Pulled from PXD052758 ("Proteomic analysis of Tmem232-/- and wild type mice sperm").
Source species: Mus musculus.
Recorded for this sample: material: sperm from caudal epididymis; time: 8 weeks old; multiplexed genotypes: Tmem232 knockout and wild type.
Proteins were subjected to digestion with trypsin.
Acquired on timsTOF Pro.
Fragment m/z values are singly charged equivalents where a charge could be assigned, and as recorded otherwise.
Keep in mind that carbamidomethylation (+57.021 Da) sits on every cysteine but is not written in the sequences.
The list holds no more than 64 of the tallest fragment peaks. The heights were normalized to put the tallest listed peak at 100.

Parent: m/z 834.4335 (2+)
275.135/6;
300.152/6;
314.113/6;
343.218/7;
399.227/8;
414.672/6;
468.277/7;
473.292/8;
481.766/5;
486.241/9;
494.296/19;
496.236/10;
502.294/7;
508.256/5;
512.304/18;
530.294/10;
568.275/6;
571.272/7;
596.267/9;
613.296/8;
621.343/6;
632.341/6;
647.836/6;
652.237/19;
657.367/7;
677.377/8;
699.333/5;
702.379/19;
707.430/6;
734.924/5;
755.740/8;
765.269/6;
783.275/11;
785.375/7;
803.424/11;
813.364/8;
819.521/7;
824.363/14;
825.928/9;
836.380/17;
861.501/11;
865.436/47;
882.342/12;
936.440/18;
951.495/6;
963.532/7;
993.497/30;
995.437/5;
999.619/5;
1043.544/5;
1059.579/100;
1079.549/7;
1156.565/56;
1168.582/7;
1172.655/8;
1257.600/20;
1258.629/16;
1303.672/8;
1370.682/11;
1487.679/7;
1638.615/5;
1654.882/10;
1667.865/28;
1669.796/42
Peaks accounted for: y9 1156.565, y7 865.436, y8 993.497, y10 1257.600, y6 702.379, b5-H2O 494.296, b5 512.304, b7 803.424, y11 1370.682, p-NH3(2+) 825.928, y4 502.294
Possible peptides:
  PSILTYQYAEDVIR 99%
Formula: C76H118N18O24
Monoisotopic mass: 1666.8566 Da
Intensity explained: 30%
Bond coverage: 7 of 13
Precursor neutral mass: 1666.852 Da
Order not fixed by the main ion series: P1-I3, A9-E10, D11-R14